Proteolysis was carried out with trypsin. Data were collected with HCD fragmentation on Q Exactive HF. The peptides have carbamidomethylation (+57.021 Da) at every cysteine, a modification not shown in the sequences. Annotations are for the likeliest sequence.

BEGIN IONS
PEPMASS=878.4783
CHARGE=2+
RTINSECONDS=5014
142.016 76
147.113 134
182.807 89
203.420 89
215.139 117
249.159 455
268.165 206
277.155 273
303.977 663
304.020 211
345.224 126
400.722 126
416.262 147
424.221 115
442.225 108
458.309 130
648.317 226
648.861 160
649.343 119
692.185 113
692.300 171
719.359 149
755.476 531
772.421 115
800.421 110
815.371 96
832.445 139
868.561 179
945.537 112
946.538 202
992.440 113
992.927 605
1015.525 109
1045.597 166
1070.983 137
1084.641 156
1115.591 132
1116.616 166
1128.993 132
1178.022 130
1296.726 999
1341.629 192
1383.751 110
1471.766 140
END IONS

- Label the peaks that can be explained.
  345.224 y3 +GLR | 458.309 y4 +I | 755.476 y7 +PTV | 868.561 y8 +L | 1084.641 y10 +TD | 1296.726 y12 +PD | 648.861 y12++ | 1383.751 y13 +S | 215.139 b2 +IT | 268.165 b3-H2O | 442.225 b5-H2O

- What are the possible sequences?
  ITASSPDTDLPTVIGLR
How sure: 99%
Probably mixed in: KGGTVTAANASGVSDGAAAVIIASEDAVK (3+), giving 147.113 y1 | 648.317 y6 | 719.359 y7 | 800.421 b9 | 832.445 y8